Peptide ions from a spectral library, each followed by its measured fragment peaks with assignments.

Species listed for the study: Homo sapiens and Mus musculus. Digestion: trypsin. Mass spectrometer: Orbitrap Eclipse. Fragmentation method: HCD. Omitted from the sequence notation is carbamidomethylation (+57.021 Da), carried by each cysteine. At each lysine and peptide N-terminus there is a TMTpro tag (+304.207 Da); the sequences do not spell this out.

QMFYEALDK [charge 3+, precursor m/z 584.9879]
mz 564.31; intensity 1000; annotation b(2)
mz 711.38; intensity 983; annotation b(3)
mz 433.27; intensity 768; annotation b(1)
mz 136.08; intensity 757; annotation immonium Y
mz 566.35; intensity 734; annotation y(2)
mz 451.32; intensity 625; annotation y(1)
mz 120.08; intensity 490; annotation immonium F
mz 181.48; intensity 247
mz 874.44; intensity 240; annotation b(4)
mz 683.39; intensity 223; annotation a(3)
mz 305.21; intensity 193; annotation intact tag
mz 679.43; intensity 179; annotation y(3)
mz 293.11; intensity 177; annotation int YE
mz 1003.49; intensity 143; annotation b(5)
mz 508.34; intensity 126
mz 536.32; intensity 126; annotation a(2)
mz 233.18; intensity 110
mz 750.47; intensity 100; annotation y(4)
mz 157.13; intensity 95; annotation int AL-CO
mz 846.45; intensity 87; annotation a(4)
mz 230.17; intensity 82
mz 388.29; intensity 76
mz 265.12; intensity 75; annotation int YE-CO
mz 405.28; intensity 70; annotation a(1)
mz 1074.52; intensity 59; annotation b(6)
mz 775.39; intensity 55
mz 621.43; intensity 54
mz 283.14; intensity 53; annotation int FY-CO
mz 793.40; intensity 52
mz 323.22; intensity 50
mz 582.36; intensity 44
mz 232.18; intensity 41
mz 276.09; intensity 41
mz 173.09; intensity 36; annotation int EA-CO
mz 619.34; intensity 35
mz 550.39; intensity 35
mz 505.29; intensity 34
mz 356.19; intensity 34
mz 689.34; intensity 34
mz 1020.53; intensity 33
mz 975.49; intensity 32; annotation a(5)
mz 175.12; intensity 31
mz 418.30; intensity 31
mz 201.12; intensity 30; annotation int LD-CO
mz 450.32; intensity 30
mz 185.13; intensity 29; annotation int AL
mz 879.51; intensity 29; annotation y(5)
mz 155.08; intensity 28
mz 322.24; intensity 27
mz 183.11; intensity 26
mz 564.40; intensity 26
mz 201.09; intensity 26; annotation int EA
mz 548.34; intensity 26; annotation y(2)-H2O
mz 661.38; intensity 25
mz 706.37; intensity 25
mz 563.31; intensity 25
mz 434.26; intensity 24
mz 179.17; intensity 24
mz 311.14; intensity 24; annotation int FY
mz 906.48; intensity 23
mz 364.15; intensity 23; annotation int YEA
mz 342.20; intensity 23
mz 229.12; intensity 22; annotation int LD
mz 671.33; intensity 21
Chance of being right: 0.99

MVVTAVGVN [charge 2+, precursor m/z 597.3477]
mz 535.32; intensity 1000; annotation b(2)
mz 806.48; intensity 784; annotation b(5)
mz 634.39; intensity 745; annotation b(3)
mz 735.44; intensity 702; annotation b(4)
mz 717.43; intensity 692; annotation b(4)-H2O
mz 359.22; intensity 660
mz 436.25; intensity 567; annotation b(1)
mz 788.47; intensity 293; annotation b(5)-H2O
mz 394.74; intensity 209
mz 962.57; intensity 193; annotation b(7)
mz 368.22; intensity 187
mz 181.48; intensity 136
mz 905.54; intensity 114; annotation b(6)
mz 305.21; intensity 104; annotation intact tag
mz 778.48; intensity 95; annotation a(5)
mz 691.41; intensity 94
mz 183.11; intensity 88; annotation int VT-H2O
mz 232.13; intensity 83; annotation y(2)
mz 507.33; intensity 83; annotation a(2)
mz 157.10; intensity 82; annotation int VG
mz 408.26; intensity 78; annotation a(1)
mz 650.33; intensity 67
mz 451.32; intensity 66
mz 323.22; intensity 66
mz 606.40; intensity 61; annotation a(3)
mz 171.11; intensity 52; annotation int AV
mz 175.12; intensity 52
mz 762.45; intensity 52
mz 380.74; intensity 50
mz 233.18; intensity 49
mz 230.17; intensity 48
mz 173.09; intensity 43; annotation int TA
mz 215.10; intensity 41; annotation y(2)-NH3
mz 282.18; intensity 39
mz 143.12; intensity 39; annotation int AV-CO
mz 434.26; intensity 37
mz 317.70; intensity 31
mz 228.13; intensity 31; annotation int AVG
mz 136.08; intensity 31
mz 707.44; intensity 30; annotation a(4)
mz 877.55; intensity 27; annotation a(6)
mz 120.08; intensity 26
mz 169.13; intensity 25
mz 534.32; intensity 25
mz 345.22; intensity 22
mz 691.45; intensity 21
mz 256.17; intensity 20; annotation int VGV
mz 1032.57; intensity 19
mz 211.14; intensity 18
mz 254.15; intensity 18
mz 201.12; intensity 17; annotation int VT
mz 289.15; intensity 17; annotation y(3)
mz 435.25; intensity 17
mz 876.43; intensity 17
mz 376.25; intensity 16
mz 227.10; intensity 15
mz 403.74; intensity 14
mz 197.13; intensity 14
mz 311.17; intensity 14
mz 346.21; intensity 14
mz 145.10; intensity 14; annotation int TA-CO
mz 232.18; intensity 13
mz 378.27; intensity 13
mz 388.22; intensity 13; annotation y(4)
Chance of being right: 0.99

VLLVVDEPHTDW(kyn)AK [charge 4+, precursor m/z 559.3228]
mz 517.37; intensity 1000; annotation b(2)
mz 630.45; intensity 798; annotation b(3)
mz 404.28; intensity 676; annotation b(1)
mz 235.12; intensity 342; annotation int PH
mz 451.32; intensity 286; annotation y(1)
mz 729.52; intensity 194; annotation b(4)
mz 928.51; intensity 188; annotation y(5)
mz 522.36; intensity 181; annotation y(2)
mz 376.29; intensity 162; annotation a(1)
mz 305.21; intensity 134; annotation intact tag
mz 827.46; intensity 123; annotation y(4)
mz 581.81; intensity 121; annotation y(7)(2+)
mz 712.43; intensity 98; annotation y(3)
mz 207.12; intensity 96; annotation int PH-CO
mz 572.81; intensity 84; annotation y(7)-H2O(2+)
mz 533.29; intensity 81; annotation y(6)(2+)
mz 602.46; intensity 78; annotation a(3)
mz 451.19; intensity 76; annotation int PHTD
mz 524.28; intensity 62; annotation y(6)-H2O(2+)
mz 166.06; intensity 60
mz 910.50; intensity 57; annotation y(5)-H2O
mz 489.37; intensity 56; annotation a(2)
mz 230.17; intensity 56
mz 146.06; intensity 54
mz 171.15; intensity 48
mz 215.10; intensity 46; annotation int VD
mz 245.08; intensity 44; annotation int DE
mz 239.11; intensity 43; annotation int HT
mz 468.22; intensity 42
mz 1065.56; intensity 36; annotation y(6)
mz 479.19; intensity 36; annotation int DEPH
mz 149.61; intensity 35
mz 181.47; intensity 35
mz 641.27; intensity 34; annotation int PHTDW(kyn)
mz 695.41; intensity 34; annotation y(3)-NH3
mz 637.33; intensity 33; annotation y(8)-H2O(2+)
mz 516.36; intensity 33
mz 341.15; intensity 32
mz 174.06; intensity 31
mz 149.60; intensity 30
mz 336.17; intensity 29; annotation int PHT
mz 703.85; intensity 29; annotation y(9)(2+)
mz 550.26; intensity 28
mz 753.38; intensity 28; annotation y(10)(2+)
mz 199.09; intensity 27
mz 388.29; intensity 27
mz 185.16; intensity 26
mz 565.36; intensity 26
mz 629.45; intensity 26
mz 403.28; intensity 26
mz 346.15; intensity 25
mz 433.18; intensity 24
mz 578.26; intensity 24
mz 712.30; intensity 23
mz 562.23; intensity 23
mz 468.28; intensity 23
mz 601.36; intensity 23
mz 233.18; intensity 22
mz 342.13; intensity 22; annotation int DEP
mz 701.52; intensity 22; annotation a(4)
mz 354.14; intensity 22; annotation int HTD
mz 344.15; intensity 21; annotation int VDE
mz 217.08; intensity 21; annotation int TD
mz 544.22; intensity 21; annotation int HTDW(kyn)
Chance of being right: 0.90